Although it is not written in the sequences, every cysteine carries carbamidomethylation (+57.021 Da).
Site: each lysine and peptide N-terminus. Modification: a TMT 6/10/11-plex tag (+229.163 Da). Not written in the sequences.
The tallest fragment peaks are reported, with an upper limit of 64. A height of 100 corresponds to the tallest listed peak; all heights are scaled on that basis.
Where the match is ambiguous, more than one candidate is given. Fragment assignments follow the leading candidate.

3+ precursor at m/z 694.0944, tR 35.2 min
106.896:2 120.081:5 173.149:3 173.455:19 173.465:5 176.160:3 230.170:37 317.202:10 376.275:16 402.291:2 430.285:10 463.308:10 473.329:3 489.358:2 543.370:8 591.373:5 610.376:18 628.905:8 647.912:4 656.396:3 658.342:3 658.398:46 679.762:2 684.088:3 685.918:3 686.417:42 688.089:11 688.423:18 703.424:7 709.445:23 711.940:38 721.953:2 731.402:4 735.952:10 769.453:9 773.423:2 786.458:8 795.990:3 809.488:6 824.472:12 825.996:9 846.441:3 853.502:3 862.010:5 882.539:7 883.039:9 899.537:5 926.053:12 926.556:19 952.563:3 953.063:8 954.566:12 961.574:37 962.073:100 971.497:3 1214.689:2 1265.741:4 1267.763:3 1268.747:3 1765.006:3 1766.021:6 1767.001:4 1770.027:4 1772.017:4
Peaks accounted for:
  120.081 immonium F
  230.170 tag ion
  317.202 b1
  376.275 y1
  402.291 a2
  430.285 b2
  463.308 y2
  543.370 b3
  591.373 y6²⁺
  610.376 y3
  628.905 b7²⁺
  647.912 y7²⁺
  658.398 b4
  686.417 b8²⁺
  688.089 parent-H2O³⁺
  688.423 parent-NH3³⁺
  703.424 y8-NH3²⁺
  709.445 y4
  711.940 y8²⁺
  735.952 b9²⁺
  769.453 y9²⁺
  786.458 b5
  809.488 b10²⁺
  824.472 y5
  825.996 y10²⁺
  882.539 y11²⁺
  883.039 y11²⁺ 13C
  899.537 b6
Call: SLLDQLKDVFSK
Certainty: near certain
Other candidates: nothing close
Calculated mass: 2079.2548 Da; Share of listed intensity explained: 57%; Protein match: N-alpha-acetyltransferase 25, NatB auxiliary subunit (NAA25, Q14CX7); Residues: 807-818; Neutral mass: 2079.261 Da; Order not fixed by the main ion series: none

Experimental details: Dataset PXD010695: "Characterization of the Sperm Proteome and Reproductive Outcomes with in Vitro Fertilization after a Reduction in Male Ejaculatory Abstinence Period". Taxonomy: Homo sapiens. Conditions of this sample: material: sperm from semen; clinical group: normal. Peptides were produced with trypsin as the protease. Data were collected with HCD fragmentation on Orbitrap Fusion.